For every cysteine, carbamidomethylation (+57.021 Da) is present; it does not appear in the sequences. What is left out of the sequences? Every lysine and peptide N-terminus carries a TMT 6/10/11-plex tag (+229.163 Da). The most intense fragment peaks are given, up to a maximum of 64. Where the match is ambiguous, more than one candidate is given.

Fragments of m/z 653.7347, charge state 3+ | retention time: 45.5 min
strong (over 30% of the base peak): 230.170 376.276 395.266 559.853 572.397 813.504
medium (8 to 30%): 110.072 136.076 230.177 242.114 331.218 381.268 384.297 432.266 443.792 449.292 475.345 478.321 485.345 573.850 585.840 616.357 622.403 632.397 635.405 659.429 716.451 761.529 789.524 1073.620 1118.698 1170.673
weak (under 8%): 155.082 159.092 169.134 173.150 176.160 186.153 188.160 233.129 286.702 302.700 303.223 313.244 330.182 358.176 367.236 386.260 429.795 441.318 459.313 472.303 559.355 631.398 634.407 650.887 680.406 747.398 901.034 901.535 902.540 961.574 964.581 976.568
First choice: TTKPPYPGSPVK
Assignment confidence: 99%
Monoisotopic mass: 1958.1809 Da
Error: +0.7 ppm
Matched intensity: 60%
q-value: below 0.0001
Protein match: MAP7 domain-containing protein 2 (MAP7D2, Q96T17)
Observed mass: 1958.182 Da
Residues the ladder does not order: none
Fragment assignments: 136.076 [imm. Y], 155.082 [int PG], 230.170 [intact tag], 242.114 [int PGS], 286.702 [y3(2+)], 303.223 [a1], 331.218 [b1], 358.176 [int PPY], 376.276 [y1], 386.260 [b3-H2O(2+)], 395.266 [b3(2+)], 432.266 [b2], 443.792 [b4(2+)], 459.313 [int TK], 475.345 [y2], 572.397 [y3], 573.850 [b6(2+)], 585.840 [y9(2+)], 650.887 [b8(2+)], 659.429 [y4], 716.451 [y5], 761.529 [a3], 789.524 [b3], 813.504 [y6], 976.568 [y7], 1073.620 [y8], 1170.673 [y9]

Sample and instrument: This one is from Homo sapiens. Sample details: run type: fraction series; material: cells; fraction: 7. Enzymatic digestion was performed using trypsin. The instrument was Q Exactive HF, and the fragmentation method was HCD.